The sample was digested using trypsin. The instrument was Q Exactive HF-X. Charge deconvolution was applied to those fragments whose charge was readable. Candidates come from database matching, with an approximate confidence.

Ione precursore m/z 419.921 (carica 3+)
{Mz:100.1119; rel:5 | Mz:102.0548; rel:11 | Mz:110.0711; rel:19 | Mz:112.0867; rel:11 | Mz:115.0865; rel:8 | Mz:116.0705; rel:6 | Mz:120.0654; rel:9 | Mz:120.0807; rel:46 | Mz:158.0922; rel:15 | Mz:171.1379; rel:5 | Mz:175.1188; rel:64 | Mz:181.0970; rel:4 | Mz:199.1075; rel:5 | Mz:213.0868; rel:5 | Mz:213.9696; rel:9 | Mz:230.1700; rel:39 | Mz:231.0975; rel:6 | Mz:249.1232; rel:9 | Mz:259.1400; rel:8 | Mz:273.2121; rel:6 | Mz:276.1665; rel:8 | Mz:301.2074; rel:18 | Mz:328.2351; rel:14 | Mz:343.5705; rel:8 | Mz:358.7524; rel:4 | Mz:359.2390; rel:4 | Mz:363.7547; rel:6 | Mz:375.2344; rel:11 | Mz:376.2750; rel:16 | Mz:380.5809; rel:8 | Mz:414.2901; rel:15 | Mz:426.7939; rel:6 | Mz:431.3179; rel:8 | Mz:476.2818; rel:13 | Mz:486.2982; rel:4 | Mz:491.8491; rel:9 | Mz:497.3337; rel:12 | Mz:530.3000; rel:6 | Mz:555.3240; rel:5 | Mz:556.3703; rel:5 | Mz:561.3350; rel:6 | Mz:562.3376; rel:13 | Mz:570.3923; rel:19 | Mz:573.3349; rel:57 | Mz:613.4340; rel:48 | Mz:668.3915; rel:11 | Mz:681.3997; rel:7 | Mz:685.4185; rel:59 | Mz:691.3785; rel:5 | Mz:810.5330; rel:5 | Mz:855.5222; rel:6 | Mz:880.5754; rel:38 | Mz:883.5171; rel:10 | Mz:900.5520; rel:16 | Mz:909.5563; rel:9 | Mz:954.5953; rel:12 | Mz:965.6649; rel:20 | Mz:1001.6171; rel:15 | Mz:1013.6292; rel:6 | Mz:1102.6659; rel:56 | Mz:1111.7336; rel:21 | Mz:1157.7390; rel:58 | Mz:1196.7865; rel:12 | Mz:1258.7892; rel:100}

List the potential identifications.
(+229.16)-ALRDPTVTR, confident

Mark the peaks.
{"immonium R-NH3": 112.0867, "y(1)-NH3": 158.0922, "y(1)": 175.1188, "tag ion": 230.1700, "y(2)-NH3": 259.1400, "a(1)": 273.2121, "y(2)": 276.1665, "b(1)": 301.2074, "y(3)": 375.2344, "b(2)": 414.2901, "y(4)": 476.2818, "y(5)-H2O": 555.3240, "b(3)": 570.3923, "y(5)": 573.3349, "b(4)-NH3": 668.3915, "b(4)": 685.4185, "a(6)": 855.5222, "b(6)": 883.5171}